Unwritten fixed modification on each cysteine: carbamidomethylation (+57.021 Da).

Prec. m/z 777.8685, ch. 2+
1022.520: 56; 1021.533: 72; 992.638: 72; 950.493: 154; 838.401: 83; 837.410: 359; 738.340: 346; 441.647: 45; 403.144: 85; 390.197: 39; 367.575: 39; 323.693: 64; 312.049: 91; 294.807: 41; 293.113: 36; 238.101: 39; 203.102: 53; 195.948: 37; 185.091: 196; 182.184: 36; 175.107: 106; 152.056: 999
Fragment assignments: 390.197 [y4]; 738.340 [y7 +SNF]; 837.410 [y8 +V]; 950.493 [y9 +I]; 1021.533 [y10 +A]; 203.102 [b2 +TT]; 185.091 [b2-H2O]; 175.107 [a2]; 403.144 [int. TDDA]
Matches:
* TTTDDAIVSNFGGEK, 0.90
Modifications: none
Molecular formula: C65H103N17O27
Calculated mass: 1553.7209 Da
Protein: Ubiquitin carboxyl-terminal hydrolase 7 (math-33, Q7JKC3)
Residues: 475-489
Taxon: Caenorhabditis elegans
Stretches of unproven order: T3-D5, S9-F11, G12-K15

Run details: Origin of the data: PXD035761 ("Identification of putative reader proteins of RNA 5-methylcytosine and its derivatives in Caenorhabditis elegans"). Sample from Caenorhabditis elegans. Digested with trypsin. MS instrument: Q Exactive. Multiply charged fragments may be listed at their singly charged m/z, since the data were charge-deconvoluted.